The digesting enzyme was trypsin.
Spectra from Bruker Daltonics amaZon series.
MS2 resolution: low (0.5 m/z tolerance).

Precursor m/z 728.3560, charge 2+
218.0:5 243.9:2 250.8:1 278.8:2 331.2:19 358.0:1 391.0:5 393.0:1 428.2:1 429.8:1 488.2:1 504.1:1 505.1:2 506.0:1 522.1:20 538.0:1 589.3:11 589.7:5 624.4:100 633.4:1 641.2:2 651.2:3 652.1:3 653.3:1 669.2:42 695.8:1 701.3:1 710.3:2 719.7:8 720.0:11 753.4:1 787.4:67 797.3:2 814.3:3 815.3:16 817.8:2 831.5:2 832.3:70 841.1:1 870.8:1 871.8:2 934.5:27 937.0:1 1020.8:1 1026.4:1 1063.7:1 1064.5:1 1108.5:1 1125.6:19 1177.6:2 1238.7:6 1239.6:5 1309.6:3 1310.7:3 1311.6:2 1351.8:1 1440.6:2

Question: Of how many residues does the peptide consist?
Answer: Length: 12 residues.

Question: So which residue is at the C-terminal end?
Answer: That is lysine (K).

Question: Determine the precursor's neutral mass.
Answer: M = (m/z − 1.00728) × 2 = 1454.697 Da.

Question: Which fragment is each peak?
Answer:
| m/z | ion |
|---|---|
| 218.0 | y2 |
| 331.2 | y3 |
| 624.4 | y6 |
| 787.4 | y7 |
| 934.5 | y8 |
| 1177.6 | y10 |
| 589.3 | y10++ |
| 522.1 | b4 |
| 669.2 | b5 |
| 832.3 | b6 |
| 1026.4 | b8 |
| 1125.6 | b9 |
| 1238.7 | b10 |
| 1309.6 | b11 |
| 651.2 | b5-H2O |
| 814.3 | b6-H2O |
| 815.3 | b6-NH3 |
| 720.0 | parent-NH3++ |
| 1239.6 | b10 isotope |
| 1310.7 | b11 isotope |

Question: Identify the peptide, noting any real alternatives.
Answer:
1. DYNEFYPPVIAK (prob. 0.99)